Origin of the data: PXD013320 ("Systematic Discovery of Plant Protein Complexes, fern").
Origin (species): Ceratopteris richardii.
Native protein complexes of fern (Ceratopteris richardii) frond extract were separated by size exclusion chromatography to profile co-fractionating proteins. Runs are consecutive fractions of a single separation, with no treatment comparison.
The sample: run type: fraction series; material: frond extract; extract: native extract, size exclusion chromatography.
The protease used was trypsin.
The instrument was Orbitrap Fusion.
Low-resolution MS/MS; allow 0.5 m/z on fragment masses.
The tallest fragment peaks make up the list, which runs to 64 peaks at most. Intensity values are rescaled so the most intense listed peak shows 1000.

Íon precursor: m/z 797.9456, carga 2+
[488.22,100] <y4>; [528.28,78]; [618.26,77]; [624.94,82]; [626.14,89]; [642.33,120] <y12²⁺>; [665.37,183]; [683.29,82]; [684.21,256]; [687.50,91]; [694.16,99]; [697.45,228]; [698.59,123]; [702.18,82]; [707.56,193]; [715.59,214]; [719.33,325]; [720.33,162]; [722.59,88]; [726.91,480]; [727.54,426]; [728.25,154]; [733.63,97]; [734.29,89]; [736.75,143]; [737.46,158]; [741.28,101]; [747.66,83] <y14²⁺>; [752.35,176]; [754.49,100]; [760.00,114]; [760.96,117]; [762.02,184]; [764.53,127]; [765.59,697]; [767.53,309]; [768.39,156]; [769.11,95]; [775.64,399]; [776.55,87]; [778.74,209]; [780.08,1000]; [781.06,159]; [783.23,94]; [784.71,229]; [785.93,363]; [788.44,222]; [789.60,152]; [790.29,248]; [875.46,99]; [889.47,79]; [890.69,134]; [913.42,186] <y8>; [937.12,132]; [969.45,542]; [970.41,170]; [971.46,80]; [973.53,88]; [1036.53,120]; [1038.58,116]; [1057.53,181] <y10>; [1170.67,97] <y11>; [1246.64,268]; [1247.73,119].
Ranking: {"TPLIISGPAEKPSER": "90%"}
Formula: C70H119N19O23 | Theoretical neutral mass: 1593.8726 Da | Mass error: +2.5 ppm | Intensity explained: 6% | Bonds covered: 6 of 14 | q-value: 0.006 | Protein: Protein translocase subunit SecA (KP509_02G067600, A0A8T2V6N6) | Observed mass: 1593.877 Da | Order not shown by the fragments: P2-L3, S6-G7, P8-K11, P12-R15